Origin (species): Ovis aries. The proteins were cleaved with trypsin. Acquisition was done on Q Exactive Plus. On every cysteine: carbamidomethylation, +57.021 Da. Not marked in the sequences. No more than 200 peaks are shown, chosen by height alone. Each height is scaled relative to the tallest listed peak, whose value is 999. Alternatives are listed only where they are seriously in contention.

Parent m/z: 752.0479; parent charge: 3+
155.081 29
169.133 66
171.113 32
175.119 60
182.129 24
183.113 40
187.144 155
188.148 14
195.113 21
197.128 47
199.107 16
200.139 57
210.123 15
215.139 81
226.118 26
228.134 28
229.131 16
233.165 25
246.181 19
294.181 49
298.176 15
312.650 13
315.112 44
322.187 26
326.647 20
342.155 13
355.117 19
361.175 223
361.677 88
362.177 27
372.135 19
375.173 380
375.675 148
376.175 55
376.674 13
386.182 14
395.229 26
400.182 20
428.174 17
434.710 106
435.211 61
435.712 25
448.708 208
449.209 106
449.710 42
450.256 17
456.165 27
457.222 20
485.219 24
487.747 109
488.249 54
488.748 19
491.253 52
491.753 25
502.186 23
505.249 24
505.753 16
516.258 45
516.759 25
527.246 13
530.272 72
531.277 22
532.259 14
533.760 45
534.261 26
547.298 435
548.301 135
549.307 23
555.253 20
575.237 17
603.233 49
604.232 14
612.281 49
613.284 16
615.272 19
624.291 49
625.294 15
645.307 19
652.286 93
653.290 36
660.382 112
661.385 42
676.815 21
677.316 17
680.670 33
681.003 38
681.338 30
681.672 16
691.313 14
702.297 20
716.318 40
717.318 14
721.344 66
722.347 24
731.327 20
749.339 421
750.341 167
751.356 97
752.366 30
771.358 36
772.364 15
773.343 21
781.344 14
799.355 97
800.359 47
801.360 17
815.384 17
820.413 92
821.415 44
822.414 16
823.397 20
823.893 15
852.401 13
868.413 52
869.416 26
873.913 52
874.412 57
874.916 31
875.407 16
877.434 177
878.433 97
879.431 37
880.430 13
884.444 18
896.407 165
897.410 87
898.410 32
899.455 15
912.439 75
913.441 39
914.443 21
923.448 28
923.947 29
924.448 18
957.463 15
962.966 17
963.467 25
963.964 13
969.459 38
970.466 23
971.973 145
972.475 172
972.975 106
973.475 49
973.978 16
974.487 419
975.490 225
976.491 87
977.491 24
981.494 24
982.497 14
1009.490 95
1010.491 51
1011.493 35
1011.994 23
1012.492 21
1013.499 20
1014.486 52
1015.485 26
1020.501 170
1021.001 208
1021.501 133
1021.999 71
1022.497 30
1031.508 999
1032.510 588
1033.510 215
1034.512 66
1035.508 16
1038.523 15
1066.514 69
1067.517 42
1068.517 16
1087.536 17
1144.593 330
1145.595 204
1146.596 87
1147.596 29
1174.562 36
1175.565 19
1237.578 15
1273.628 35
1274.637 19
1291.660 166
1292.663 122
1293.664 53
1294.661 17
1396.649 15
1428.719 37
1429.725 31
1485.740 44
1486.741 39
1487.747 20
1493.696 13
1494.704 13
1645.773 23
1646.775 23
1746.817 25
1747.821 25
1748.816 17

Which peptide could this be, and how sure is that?
* ITPPVTCGHFIGPGCLPQFR (prob. 99%)

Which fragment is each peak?
y1 = 175.119, y2 = 322.187, y4 = 547.298, y5 = 660.382, y6 = 820.413, y7 = 877.434, y8 = 974.487, y8 2+ = 487.747, y9 = 1031.508, y9 2+ = 516.258, y10 = 1144.593, y11 = 1291.660, y12 = 1428.719, y13 = 1485.740, y14 = 1645.773, y14 2+ = 823.397, y15 = 1746.817, y15 2+ = 873.913, y16 2+ = 923.448, y17 2+ = 971.973, y18 2+ = 1020.501, y18 3+ = 680.670, b2 = 215.139, b9 = 963.467, y4-NH3 = 530.272, y8-NH3 = 957.463, y9-NH3 = 1014.486, y17-H2O 2+ = 962.966, b2-H2O = 197.128, b3-H2O = 294.181, a2 = 187.144, internal-GP = 155.081, internal-IG = 171.113, internal-PP = 195.113, internal-TP = 199.107, internal-PQ = 226.118, internal-PVT = 298.176, internal-PGC = 315.112, internal-GHF = 342.155, internal-CGH = 355.117, internal-GPGC = 372.135, internal-TPPV = 395.229, internal-TCGH = 456.165, internal-CGHF = 502.186, internal-PPVTCG = 612.281, internal-PVTCGH = 652.286, a2 isotope = 188.148, y8 2+ isotope = 488.249, y8 2+ 2nd isotope = 488.748, y9 2+ isotope = 516.759, y4-NH3 isotope = 531.277, y4 isotope = 548.301, y4 2nd isotope = 549.307, internal-PPVTCG isotope = 613.284, internal-PVTCGH isotope = 653.290, y5 isotope = 661.385, y18 3+ isotope = 681.003, y18 3+ 2nd isotope = 681.338, y18 3+ 3rd isotope = 681.672, y6 isotope = 821.415, y6 2nd isotope = 822.414, y14 2+ isotope = 823.893, y15 2+ isotope = 874.412, y15 2+ 2nd isotope = 874.916, y7 isotope = 878.433, y7 2nd isotope = 879.431, y7 3rd isotope = 880.430, y16 2+ isotope = 923.947, y16 2+ 2nd isotope = 924.448, y17 2+ isotope = 972.475, y17 2+ 2nd isotope = 972.975, y17 2+ 3rd isotope = 973.475, y8 isotope = 975.490, y8 2nd isotope = 976.491, y8 3rd isotope = 977.491, y9-NH3 isotope = 1015.485, y18 2+ isotope = 1021.001, y18 2+ 2nd isotope = 1021.501, y18 2+ 3rd isotope = 1021.999, y9 isotope = 1032.510, y9 2nd isotope = 1033.510, y9 3rd isotope = 1034.512, y10 isotope = 1145.595, y10 2nd isotope = 1146.596, y10 3rd isotope = 1147.596, y11 isotope = 1292.663, y11 2nd isotope = 1293.664, y11 3rd isotope = 1294.661, y12 isotope = 1429.725, y13 isotope = 1486.741, y13 2nd isotope = 1487.747, y14 isotope = 1646.775, y15 isotope = 1747.821, y15 2nd isotope = 1748.816